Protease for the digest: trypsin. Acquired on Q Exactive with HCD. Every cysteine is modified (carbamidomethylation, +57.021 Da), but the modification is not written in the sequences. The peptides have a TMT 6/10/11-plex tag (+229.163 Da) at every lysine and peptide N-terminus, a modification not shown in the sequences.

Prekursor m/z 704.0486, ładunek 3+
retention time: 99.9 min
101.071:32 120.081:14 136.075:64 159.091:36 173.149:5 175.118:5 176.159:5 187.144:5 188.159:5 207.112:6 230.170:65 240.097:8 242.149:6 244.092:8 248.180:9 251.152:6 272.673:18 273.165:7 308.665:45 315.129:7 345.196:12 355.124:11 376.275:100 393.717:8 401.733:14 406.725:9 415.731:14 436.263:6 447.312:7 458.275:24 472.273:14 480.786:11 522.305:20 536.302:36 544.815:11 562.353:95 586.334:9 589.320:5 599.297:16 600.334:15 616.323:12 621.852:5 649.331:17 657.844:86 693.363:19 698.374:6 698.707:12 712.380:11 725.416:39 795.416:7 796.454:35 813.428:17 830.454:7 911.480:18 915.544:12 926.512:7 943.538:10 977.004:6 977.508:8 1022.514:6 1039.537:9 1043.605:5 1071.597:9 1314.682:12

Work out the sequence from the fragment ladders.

The precursor, m/z 704.0486 with charge state 3+, has neutral mass 2109.124 Da.

y ladder from the C-terminus, baseline water + proton = 19.018:
y1 376.275: +357.257 = K(+229.16)
y2 562.353: +186.078 = W
y3 725.416: +163.063 = Y
y4 796.454: +71.038 = A
y5 911.480: +115.026 = D
y6 1039.537: +128.057 = Q
From the final y ion to the whole peptide (MH+): 1070.59 = an unassigned stretch

b ladder, read from the N-terminal end, beginning with a proton (1.007):
b1 345.196: +344.189 = D with the terminal +229.16
b3 616.323: +271.127 = a gap (could be D + R, in either order)
b5 830.454: +214.131 = a gap (could be L/I + T, in either order)
b6 943.538: +113.084 = L/I
b7 1071.597: +128.059 = Q
b9 1314.682: +243.085 = a gap (could be D + Q, or E + N, or G + W, in either order)

What the steps support is D[271.127 Da][214.131 Da]LQQDAYWK; they leave the rest open. L is written for L/I.

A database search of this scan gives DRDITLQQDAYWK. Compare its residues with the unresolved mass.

- RD: calculated 271.128, observed 271.127
- IT: calculated 214.132, observed 214.131
Calculated mass 2109.126 Da; observed 2109.124 Da.

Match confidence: high
Fragment ions:
  376.275 y1
  562.353 y2
  725.416 y3
  796.454 y4
  911.480 y5
  1039.537 y6
  589.320 y12(3+)
  345.196 b1
  251.152 b2(2+)
  616.323 b3
  308.665 b3(2+)
  830.454 b5
  415.731 b5(2+)
  943.538 b6
  472.273 b6(2+)
  1071.597 b7
  536.302 b7(2+)
  600.334 b8(2+)
  1314.682 b9
  657.844 b9(2+)
  693.363 b10(2+)
  273.165 y2-17(2+)
  1022.514 y6-17
  242.149 b2-18(2+)
  599.297 b3-17
  712.380 b4-17
  813.428 b5-17
  406.725 b5-18(2+)
  926.512 b6-17
  649.331 b9-17(2+)
  915.544 a6
  1043.605 a7
  698.374 parent-17(3+)
  244.092 QD internal
  315.129 QDA internal
  101.071 Imm-Q
  136.075 Imm-Y
  159.091 Imm-W
  230.170 tag ion
  698.707 parent-17(3+)+i